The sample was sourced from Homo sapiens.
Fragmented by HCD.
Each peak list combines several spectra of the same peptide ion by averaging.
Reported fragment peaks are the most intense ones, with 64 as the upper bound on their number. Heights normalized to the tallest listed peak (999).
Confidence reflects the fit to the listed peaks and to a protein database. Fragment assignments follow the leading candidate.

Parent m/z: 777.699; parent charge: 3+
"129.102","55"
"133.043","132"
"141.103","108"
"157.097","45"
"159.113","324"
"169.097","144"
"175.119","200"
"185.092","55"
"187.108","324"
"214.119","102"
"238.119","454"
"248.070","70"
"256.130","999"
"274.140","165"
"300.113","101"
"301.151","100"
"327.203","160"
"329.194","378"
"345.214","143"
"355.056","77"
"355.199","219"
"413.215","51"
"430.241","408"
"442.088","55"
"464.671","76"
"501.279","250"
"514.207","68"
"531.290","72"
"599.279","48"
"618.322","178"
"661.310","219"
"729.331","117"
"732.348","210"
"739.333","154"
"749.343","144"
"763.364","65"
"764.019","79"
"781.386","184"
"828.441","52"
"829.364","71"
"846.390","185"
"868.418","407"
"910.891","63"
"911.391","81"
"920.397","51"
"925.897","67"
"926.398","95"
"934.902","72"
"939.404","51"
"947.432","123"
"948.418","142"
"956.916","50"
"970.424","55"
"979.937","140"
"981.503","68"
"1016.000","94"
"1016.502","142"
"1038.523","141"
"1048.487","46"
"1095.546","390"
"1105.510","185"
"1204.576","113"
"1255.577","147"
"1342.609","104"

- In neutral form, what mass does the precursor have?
  It comes to 2330.075 Da, via (m/z − 1.00728) × 3.

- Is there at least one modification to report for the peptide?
  The answer is yes: carbamidomethylation on C2 and carbamidomethylation on C12.

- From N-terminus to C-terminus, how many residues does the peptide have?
  23 amino acid residues.

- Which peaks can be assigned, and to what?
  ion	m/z
imm C(cam)	133.043
y1	175.119
internal GGV	214.119
internal TPG-H2O	238.119
internal TPG	256.130
internal VSS	274.140
y6-NH3²⁺	301.151
y3	329.194
y4-NH3	413.215
y4	430.241
y5	531.290
y6	618.322
b15²⁺	732.348
y7	781.386
y8	868.418
y9	981.503
y10	1038.523
y11	1095.546
y12	1255.577
y13	1342.609

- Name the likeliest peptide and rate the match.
  VC[Carbamidomethyl]VSSSRGGVSC[Carbamidomethyl]GGLSYSTTPGR
Estimated confidence: 99%

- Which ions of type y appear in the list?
  y1, y3, y4, y5, y6, y7, y8, y9, y10, y11, y12 and y13.

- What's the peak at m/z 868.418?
  m/z 868.418 corresponds to y8, i.e. the last 8 residues (SYSTTPGR), charge 1+.